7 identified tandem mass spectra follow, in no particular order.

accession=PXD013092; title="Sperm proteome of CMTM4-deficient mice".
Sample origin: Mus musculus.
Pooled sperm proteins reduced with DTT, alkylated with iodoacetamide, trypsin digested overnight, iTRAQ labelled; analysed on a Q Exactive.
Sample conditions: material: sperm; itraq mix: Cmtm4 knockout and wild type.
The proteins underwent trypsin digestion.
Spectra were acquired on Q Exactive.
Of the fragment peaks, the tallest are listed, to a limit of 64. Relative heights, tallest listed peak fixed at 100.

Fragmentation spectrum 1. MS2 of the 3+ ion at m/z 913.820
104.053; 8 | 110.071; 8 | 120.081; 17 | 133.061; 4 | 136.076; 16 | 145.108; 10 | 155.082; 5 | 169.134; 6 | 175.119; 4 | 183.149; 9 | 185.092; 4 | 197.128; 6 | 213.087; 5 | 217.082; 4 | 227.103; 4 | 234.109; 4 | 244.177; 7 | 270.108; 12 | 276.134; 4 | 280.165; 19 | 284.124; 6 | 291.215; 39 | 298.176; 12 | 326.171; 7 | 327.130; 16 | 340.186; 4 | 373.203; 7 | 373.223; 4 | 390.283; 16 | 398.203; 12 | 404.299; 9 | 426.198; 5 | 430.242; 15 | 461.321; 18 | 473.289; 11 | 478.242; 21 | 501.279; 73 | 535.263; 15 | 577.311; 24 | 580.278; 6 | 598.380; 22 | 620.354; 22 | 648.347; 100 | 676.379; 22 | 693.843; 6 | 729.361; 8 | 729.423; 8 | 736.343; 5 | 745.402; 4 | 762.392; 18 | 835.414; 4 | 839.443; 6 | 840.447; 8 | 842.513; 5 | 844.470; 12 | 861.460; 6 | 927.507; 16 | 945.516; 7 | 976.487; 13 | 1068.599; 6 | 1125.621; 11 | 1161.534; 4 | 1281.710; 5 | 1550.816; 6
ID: [iTRAQ4plex]-VEGAFPVTMLPGDGVGPELMHAVK[iTRAQ4plex]
Est. probability: 0.99
Not ruled out: none
Molecular formula: C118[13C]6H199N29[15N]2O34S2 | Theoretical neutral mass: 2738.4379 Da | Intensity explained: 67% | Bonds covered: 17 of 23
Assigned peaks:
104.053 immonium M
110.071 immonium H
120.081 immonium F
145.108 whole tag
155.082 internal PG
169.134 internal PV-CO
197.128 internal PV
227.103 internal PE
244.177 b1
270.108 internal PGD
276.134 internal GAF
280.165 internal PVT-H2O
284.124 internal GPE
291.215 y1
298.176 internal PVT
327.130 internal PGDG
340.186 internal PEL
373.223 b2
390.283 y2
426.198 internal PGDGV
430.242 b3
461.321 y3
501.279 b4
598.380 y4
620.354 a5
648.347 b5
729.423 y5
745.402 b6
844.470 b7
927.507 b8-H2O
945.516 b8
1068.599 y8
1125.621 y9
1281.710 y11
1550.816 y14

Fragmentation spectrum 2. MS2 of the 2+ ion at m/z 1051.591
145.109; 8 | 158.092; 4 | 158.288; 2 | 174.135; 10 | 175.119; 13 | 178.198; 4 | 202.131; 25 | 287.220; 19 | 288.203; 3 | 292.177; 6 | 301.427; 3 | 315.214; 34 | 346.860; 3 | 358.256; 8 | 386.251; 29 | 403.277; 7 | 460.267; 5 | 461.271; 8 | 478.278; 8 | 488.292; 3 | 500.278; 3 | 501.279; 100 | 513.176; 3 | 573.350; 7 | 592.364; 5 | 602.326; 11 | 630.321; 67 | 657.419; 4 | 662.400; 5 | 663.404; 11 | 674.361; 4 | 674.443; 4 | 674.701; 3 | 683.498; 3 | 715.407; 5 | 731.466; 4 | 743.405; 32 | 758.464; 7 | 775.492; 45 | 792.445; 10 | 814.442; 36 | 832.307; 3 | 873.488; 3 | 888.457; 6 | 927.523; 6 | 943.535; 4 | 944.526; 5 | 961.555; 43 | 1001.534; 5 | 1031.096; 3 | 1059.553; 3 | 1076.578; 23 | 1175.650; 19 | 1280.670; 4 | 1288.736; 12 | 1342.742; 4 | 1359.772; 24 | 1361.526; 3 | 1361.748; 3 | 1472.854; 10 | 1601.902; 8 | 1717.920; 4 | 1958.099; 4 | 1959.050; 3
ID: [iTRAQ4plex]-GLADELALVDADTNK[iTRAQ4plex]LR
Est. probability: 0.99
Not ruled out: none
Molecular formula: C85[13C]6H156N24[15N]2O30 | Theoretical neutral mass: 2101.1623 Da | Intensity explained: 83% | Bonds covered: 14 of 16
Assigned peaks:
145.109 whole tag
158.092 y1-NH3
174.135 a1
175.119 y1
202.131 b1
287.220 a2
288.203 y2
315.214 b2
358.256 a3
386.251 b3
488.292 internal TNK[iTRAQ4plex]
501.279 b4
602.326 a5
630.321 b5
657.419 y4-NH3
674.443 y4
715.407 a6
743.405 b6
758.464 y5-NH3
775.492 y5
792.445 y13-H2O++
814.442 b7
873.488 y6-NH3
927.523 b8
944.526 y7-NH3
961.555 y7
1059.553 y8-NH3
1076.578 y8
1175.650 y9
1288.736 y10
1342.742 y11-NH3
1359.772 y11
1472.854 y12
1601.902 y13

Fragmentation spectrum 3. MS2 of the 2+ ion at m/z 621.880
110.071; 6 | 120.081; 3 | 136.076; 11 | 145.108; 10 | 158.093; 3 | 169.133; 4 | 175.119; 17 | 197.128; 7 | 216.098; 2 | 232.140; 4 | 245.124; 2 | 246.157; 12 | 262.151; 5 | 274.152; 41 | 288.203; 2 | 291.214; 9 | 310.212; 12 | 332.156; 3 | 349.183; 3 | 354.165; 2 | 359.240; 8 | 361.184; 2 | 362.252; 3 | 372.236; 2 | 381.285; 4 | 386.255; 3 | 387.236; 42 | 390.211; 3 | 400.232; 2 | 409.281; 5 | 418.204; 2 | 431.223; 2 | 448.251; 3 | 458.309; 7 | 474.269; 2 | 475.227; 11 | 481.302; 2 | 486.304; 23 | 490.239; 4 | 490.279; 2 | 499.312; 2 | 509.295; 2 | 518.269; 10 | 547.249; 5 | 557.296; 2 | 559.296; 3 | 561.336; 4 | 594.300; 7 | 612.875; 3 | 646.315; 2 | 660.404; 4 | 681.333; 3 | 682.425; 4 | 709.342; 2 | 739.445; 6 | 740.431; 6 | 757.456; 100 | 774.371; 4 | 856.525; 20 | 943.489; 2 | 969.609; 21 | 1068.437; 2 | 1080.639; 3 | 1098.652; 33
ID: [iTRAQ4plex]-EIVPVLVSSR
Est. probability: 0.99
Not ruled out: none
Molecular formula: C53[13C]3H99N14[15N]O16 | Theoretical neutral mass: 1241.7465 Da | Intensity explained: 70% | Bonds covered: 9 of 9
Assigned peaks:
145.108 whole tag
158.093 y1-NH3
169.133 internal VP-CO
175.119 y1
197.128 internal VP
245.124 y2-NH3
246.157 a1
262.151 y2
274.152 b1
310.212 internal IVP
332.156 y3-NH3
349.183 y3
359.240 a2
387.236 b2
409.281 internal IVPV
431.223 y4-NH3
448.251 y4
458.309 a3
486.304 b3
561.336 y5
612.875 precursor-H2O++
660.404 y6
682.425 b5
739.445 y7-H2O
740.431 y7-NH3
757.456 y7
856.525 y8
969.609 y9

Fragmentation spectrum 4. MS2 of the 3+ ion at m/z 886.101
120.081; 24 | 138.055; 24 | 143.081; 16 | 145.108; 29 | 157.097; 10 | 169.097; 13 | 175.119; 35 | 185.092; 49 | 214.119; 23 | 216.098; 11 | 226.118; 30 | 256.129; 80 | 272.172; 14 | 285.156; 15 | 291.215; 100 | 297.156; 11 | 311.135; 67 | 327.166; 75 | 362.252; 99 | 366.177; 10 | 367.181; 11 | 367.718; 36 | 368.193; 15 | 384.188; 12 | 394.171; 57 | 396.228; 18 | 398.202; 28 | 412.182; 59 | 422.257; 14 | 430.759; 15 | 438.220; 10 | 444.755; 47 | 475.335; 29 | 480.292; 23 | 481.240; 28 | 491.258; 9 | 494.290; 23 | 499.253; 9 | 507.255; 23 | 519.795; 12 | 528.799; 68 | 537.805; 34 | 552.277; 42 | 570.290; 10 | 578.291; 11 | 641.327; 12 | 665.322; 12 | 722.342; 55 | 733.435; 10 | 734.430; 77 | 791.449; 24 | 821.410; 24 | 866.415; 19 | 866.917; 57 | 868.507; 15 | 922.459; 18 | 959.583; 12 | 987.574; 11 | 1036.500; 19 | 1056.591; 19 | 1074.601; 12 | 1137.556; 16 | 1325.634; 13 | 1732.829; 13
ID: [Acetyl]-AAAAATAAAAAAPSGGGGGGEEERLEEK[iTRAQ4plex]
Est. probability: 0.90
Not ruled out: none
Molecular formula: C106[13C]3H178N33[15N]O43 | Theoretical neutral mass: 2655.2858 Da | Intensity explained: 29% | Bonds covered: 9 of 27
Assigned peaks:
145.108 whole tag
157.097 a2
185.092 b2
214.119 internal AAA
256.129 b3
285.156 internal AAAA
291.215 y1
327.166 b4
398.202 b5
481.240 b6-H2O
499.253 b6
552.277 b7-H2O
570.290 b7
641.327 b8
866.415 y16++

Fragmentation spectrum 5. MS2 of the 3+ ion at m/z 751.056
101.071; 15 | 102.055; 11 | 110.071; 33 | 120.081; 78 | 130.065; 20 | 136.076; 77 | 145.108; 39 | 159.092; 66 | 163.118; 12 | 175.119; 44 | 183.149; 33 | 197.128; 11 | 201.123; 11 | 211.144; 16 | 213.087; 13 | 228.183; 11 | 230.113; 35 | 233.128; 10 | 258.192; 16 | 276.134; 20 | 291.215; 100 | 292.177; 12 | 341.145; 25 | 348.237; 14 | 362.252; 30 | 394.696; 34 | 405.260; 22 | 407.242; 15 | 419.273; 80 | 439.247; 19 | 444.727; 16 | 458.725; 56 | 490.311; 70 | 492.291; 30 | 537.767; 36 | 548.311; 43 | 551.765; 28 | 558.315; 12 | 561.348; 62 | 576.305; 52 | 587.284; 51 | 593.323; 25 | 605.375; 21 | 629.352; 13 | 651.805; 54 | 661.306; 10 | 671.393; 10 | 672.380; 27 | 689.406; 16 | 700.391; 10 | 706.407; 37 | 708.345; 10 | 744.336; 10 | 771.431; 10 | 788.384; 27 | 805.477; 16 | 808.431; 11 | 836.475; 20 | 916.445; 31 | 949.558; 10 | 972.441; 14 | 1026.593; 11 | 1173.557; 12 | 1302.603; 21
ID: [iTRAQ4plex]-FFHPDQWAELFQAAGAK[iTRAQ4plex]
Est. probability: 0.99
Not ruled out: none
Molecular formula: C102[13C]6H151N25[15N]2O26 | Theoretical neutral mass: 2250.1466 Da | Intensity explained: 65% | Bonds covered: 15 of 16
Assigned peaks:
101.071 immonium Q
102.055 immonium E
110.071 immonium H
120.081 immonium F
145.108 whole tag
159.092 immonium W
213.087 internal PD
276.134 internal FQ
291.215 y1
292.177 b1
341.145 internal PDQ
362.252 y2
394.696 b5++
419.273 y3
439.247 b2
458.725 b6++
490.311 y4
548.311 a3
551.765 b7++
561.348 y5
576.305 b3
587.284 b8++
651.805 b9++
672.380 y6-NH3
689.406 y6
708.345 b10++
788.384 b5
836.475 y7
916.445 b6
949.558 y8
1173.557 b8
1302.603 b9

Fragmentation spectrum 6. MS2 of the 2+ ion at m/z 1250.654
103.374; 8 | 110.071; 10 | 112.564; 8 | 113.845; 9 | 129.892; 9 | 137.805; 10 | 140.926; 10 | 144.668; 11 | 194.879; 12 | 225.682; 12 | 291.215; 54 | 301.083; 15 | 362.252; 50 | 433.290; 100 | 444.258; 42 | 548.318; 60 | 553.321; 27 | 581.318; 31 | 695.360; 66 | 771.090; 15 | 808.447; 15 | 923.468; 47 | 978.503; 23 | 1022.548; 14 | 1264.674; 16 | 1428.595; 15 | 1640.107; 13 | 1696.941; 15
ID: [iTRAQ4plex]-LGEHNIDVLEGNEQFINAAK[iTRAQ4plex] isolated at M+1
Est. probability: 0.90
Not ruled out: none
Molecular formula: C104[13C]6H175N29[15N]2O35 | Theoretical neutral mass: 2498.3009 Da | Intensity explained: 66% | Bonds covered: 10 of 19
Assigned peaks:
110.071 immonium H
291.215 y1
362.252 y2
433.290 y3
444.258 b3
553.321 a4
581.318 b4
695.360 b5
808.447 b6
923.468 b7
1022.548 b8
1264.674 b10

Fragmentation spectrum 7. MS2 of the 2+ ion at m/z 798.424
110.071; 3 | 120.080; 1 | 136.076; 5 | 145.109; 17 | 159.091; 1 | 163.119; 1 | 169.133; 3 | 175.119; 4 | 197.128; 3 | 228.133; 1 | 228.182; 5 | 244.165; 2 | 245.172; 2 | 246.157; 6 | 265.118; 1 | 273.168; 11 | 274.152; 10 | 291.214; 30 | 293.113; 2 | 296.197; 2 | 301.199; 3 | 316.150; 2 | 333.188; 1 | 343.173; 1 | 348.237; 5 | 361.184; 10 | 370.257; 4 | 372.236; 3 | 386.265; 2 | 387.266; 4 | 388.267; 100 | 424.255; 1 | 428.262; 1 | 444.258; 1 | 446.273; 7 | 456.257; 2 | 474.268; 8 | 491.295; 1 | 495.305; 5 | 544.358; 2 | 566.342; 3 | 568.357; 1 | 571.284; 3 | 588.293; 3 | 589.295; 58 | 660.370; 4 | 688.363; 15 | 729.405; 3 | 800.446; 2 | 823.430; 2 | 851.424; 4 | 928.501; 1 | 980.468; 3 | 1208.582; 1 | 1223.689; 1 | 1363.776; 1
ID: [iTRAQ4plex]-ESLDVYELDPK[iTRAQ4plex]
Est. probability: 0.99
Not ruled out: none
Molecular formula: C66[13C]6H114N14[15N]2O24 | Theoretical neutral mass: 1594.8334 Da | Intensity explained: 78% | Bonds covered: 9 of 10
Assigned peaks:
136.076 immonium Y
145.109 whole tag
246.157 a1
265.118 internal YE-CO
274.152 b1
291.214 y1
293.113 internal YE
316.150 internal SLD
333.188 a2
343.173 b2-H2O
361.184 b2
370.257 y2-H2O
388.267 y2
446.273 a3
456.257 b3-H2O
474.268 b3
571.284 b4-H2O
589.295 b4
660.370 a5
688.363 b5
823.430 a6
851.424 b6
980.468 b7
1208.582 b9